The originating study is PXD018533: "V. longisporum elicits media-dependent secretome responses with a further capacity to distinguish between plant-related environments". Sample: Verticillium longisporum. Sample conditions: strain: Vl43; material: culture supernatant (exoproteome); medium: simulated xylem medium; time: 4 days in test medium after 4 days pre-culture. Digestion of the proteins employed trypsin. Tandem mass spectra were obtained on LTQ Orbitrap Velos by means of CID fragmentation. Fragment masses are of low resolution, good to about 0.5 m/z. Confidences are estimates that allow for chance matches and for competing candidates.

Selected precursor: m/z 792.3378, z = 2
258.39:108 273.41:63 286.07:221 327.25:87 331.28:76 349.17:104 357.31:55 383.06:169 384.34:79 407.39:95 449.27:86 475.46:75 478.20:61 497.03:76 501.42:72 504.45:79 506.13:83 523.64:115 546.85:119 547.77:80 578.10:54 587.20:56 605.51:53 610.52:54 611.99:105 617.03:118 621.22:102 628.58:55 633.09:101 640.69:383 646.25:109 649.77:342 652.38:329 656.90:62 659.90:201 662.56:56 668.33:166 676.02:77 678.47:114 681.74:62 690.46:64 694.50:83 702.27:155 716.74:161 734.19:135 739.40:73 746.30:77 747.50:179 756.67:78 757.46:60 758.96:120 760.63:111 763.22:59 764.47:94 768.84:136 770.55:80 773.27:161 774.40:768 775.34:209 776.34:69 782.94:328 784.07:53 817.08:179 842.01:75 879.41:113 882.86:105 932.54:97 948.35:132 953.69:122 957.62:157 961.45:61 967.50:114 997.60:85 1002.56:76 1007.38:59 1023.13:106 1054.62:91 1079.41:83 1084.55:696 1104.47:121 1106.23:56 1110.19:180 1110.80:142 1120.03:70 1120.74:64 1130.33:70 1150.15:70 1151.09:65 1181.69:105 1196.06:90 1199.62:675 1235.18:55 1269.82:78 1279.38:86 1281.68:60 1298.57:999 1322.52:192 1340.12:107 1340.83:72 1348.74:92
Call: VWVDSDDDC(+71.04)FSPK
Est. probability: 0.90
Could also be: -
Formula: C69H98N16O25S | Precursor mass error: +0.0 ppm | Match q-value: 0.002 | Precursor neutral mass: 1582.661 Da | Order taken from the database: V1-W2, S11-K13
Matched peaks: 258.39 a2, 286.07 b2, 331.28 y3, 357.31 a3, 384.34 y6++, 478.20 y4, 587.20 b5, 649.77 y11++, 652.38 y5, 702.27 b6, 782.94 precursor-H2O++, 932.54 b8, 997.60 y8, 1084.55 y9, 1199.62 y10, 1281.68 y11-NH3, 1298.57 y11, 1322.52 b11-H2O